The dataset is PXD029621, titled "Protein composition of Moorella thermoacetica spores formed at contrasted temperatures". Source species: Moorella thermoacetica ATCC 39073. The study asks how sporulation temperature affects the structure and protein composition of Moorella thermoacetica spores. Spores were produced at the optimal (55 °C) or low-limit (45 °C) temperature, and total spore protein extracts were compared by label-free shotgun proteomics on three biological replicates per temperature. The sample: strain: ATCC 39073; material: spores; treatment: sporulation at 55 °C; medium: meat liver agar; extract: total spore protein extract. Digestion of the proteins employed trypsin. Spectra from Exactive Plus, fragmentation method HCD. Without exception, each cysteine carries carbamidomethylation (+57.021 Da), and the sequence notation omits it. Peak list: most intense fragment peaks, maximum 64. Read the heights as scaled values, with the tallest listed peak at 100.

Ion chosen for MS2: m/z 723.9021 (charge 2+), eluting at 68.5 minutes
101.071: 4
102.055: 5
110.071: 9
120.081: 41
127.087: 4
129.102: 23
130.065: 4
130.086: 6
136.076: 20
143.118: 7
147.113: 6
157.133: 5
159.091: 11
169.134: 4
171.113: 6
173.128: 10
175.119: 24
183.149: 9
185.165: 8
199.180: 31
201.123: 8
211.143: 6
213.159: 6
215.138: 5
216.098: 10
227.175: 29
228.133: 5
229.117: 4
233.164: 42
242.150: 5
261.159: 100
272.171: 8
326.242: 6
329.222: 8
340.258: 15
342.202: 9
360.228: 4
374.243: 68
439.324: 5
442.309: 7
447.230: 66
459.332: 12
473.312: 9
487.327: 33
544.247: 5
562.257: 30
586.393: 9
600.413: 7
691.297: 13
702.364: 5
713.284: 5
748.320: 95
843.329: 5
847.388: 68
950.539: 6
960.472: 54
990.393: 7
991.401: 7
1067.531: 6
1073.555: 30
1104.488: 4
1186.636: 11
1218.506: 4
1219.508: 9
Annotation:
175.119 y1 +R
447.230 y5
562.257 y6 +N[Deamidated]
691.297 y7 +E
748.320 y8 +G
847.388 y9 +V
960.472 y10 +L
1073.555 y11 +I
1186.636 y12 +I
261.159 b2 +LF
374.243 b3 +I
487.327 b4 +I
600.413 b5 +L
544.247 y6-H2O
233.164 a2
459.332 a4
185.165 int LV-CO
199.180 int II-CO
213.159 int LV
216.098 int GAS
227.175 int II
326.242 int ILV
340.258 int IIL
439.324 int IILV
102.055 imm(E)
120.081 imm(F)
Possible sequences:
* LFIILVGEN[Deamidated]GGASR - 99%
Mass error: +1.3 ppm
Bond coverage: 9 of 13
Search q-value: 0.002
Precursor neutral mass: 1445.790 Da
Order taken from the database: L1-F2, G10-S13